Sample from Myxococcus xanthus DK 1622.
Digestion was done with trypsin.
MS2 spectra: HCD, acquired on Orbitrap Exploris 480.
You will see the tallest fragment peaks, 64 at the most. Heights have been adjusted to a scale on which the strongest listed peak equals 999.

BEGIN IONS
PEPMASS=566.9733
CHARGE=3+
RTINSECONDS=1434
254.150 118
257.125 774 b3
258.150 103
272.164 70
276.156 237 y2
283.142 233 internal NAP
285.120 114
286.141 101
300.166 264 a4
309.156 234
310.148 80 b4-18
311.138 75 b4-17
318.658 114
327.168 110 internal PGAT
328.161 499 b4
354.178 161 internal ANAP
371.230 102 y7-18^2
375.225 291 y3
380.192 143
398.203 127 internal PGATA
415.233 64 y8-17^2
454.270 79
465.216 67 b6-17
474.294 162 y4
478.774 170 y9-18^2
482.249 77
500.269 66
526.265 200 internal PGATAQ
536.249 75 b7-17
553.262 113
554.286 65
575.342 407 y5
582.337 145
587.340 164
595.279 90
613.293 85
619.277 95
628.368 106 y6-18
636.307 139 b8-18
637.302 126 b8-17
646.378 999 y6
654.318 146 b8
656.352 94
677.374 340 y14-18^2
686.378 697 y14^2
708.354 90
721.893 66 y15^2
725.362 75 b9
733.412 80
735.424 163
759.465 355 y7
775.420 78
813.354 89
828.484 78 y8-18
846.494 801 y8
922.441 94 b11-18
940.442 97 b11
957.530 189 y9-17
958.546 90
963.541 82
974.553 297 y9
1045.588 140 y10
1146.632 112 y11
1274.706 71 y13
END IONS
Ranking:
#1 AANAPGATAQSLATVVEK (secure)
Modifications: none | Chemical formula: C72H123N21O26 | Precursor mass error: +1.9 ppm | Matched intensity: 77% | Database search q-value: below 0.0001 | Precursor neutral mass: 1697.898 Da | Order taken from the database: A1-N3, G6-A7, E17-K18